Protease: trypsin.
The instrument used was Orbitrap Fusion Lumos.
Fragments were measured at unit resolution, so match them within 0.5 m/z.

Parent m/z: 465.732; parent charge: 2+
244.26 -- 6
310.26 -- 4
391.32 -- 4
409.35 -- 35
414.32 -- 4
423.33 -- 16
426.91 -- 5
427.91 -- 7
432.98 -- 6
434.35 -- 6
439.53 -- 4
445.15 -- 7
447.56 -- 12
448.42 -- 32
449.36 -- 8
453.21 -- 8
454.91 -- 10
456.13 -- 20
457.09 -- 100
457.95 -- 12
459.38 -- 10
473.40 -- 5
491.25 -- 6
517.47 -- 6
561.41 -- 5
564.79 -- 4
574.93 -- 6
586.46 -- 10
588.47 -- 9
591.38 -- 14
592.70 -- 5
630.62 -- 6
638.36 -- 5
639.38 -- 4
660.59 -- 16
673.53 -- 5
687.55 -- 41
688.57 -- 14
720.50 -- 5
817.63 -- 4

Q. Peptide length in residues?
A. Residue count: 7.

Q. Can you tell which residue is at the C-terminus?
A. Lysine [K].

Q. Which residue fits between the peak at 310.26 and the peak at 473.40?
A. The distance between the peaks is 163.14, which fits the residue mass of tyrosine (Y), 163.06.

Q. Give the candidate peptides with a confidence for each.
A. NETLYYK
Estimated confidence: highly likely

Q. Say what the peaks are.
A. 244.26 = b2, 310.26 = y2, 457.09 = prec-H2O++, 473.40 = y3, 586.46 = y4, 687.55 = y5, 688.57 = y5 isotope

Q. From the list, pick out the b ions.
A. b2.

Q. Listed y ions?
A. y2, y3, y4 and y5.

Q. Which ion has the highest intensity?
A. m/z 457.09 is assigned as prec-H2O++, that is, the whole peptide after loss of water.

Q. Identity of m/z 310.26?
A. Identity of m/z 310.26: y2 - the last 2 residues (YK), charge 1+.